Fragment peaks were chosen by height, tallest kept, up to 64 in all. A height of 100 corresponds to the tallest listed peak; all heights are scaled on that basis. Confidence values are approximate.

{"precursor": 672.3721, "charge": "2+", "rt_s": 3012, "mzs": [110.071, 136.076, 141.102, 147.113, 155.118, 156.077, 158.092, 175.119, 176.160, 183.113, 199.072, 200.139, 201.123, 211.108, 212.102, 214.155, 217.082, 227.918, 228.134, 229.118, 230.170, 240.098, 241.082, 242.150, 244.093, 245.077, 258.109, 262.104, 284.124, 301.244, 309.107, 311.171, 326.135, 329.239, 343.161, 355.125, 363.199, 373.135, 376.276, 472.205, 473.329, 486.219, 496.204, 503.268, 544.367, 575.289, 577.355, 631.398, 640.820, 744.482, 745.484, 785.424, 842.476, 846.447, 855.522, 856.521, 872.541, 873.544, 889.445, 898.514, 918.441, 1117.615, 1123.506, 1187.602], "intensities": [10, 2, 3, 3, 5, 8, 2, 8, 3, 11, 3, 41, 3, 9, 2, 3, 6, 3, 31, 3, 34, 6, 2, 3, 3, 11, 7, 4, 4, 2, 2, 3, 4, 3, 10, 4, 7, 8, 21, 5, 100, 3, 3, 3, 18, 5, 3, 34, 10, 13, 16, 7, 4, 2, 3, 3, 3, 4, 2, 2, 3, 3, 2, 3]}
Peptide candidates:
- NLDEQLSAPK(tmt) (confidence 99%)
PTMs: a TMT 6/10/11-plex tag on K10
Precursor mass error: +0.1 ppm
Intensity explained: 72%
Bonds covered: 8 of 9
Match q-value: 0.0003
Organism: Homo sapiens
Measured neutral mass: 1342.730 Da
Stretches of unproven order: N1-L2
Ions assigned:
* 183.113 = LS-18 internal
* 200.139 = a2
* 201.123 = LS internal
* 211.108 = b2-17
* 214.155 = QL-28 internal
* 217.082 = DE-28 internal
* 228.134 = b2
* 229.118 = LD internal
* 230.170 = intact tag
* 240.098 = EQ-18 internal
* 242.150 = QL internal
* 245.077 = DE internal
* 258.109 = EQ internal
* 326.135 = b3-17
* 343.161 = b3
* 355.125 = DEQ-18 internal
* 373.135 = DEQ internal
* 376.276 = y1
* 472.205 = b4
* 473.329 = y2
* 486.219 = LDEQ internal
* 544.367 = y3
* 631.398 = y4
* 744.482 = y5
* 855.522 = y6-17
* 856.521 = y6-17 iso1
* 872.541 = y6

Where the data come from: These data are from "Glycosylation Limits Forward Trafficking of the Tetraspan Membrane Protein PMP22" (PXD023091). The analysed material came from Homo sapiens. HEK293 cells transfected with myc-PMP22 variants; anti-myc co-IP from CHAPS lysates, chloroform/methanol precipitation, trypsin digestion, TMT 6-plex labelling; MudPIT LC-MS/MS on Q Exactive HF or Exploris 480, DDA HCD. Conditions of this sample: strain: HEK293; material: cell lysate; treatment: anti-myc co-immunoprecipitation (PMP22 bait); extract: anti-myc immunoprecipitate; method: TMT 6-plex, MudPIT LC-MS/MS. Proteins were proteolysed with trypsin. Which fragmentation method? HCD.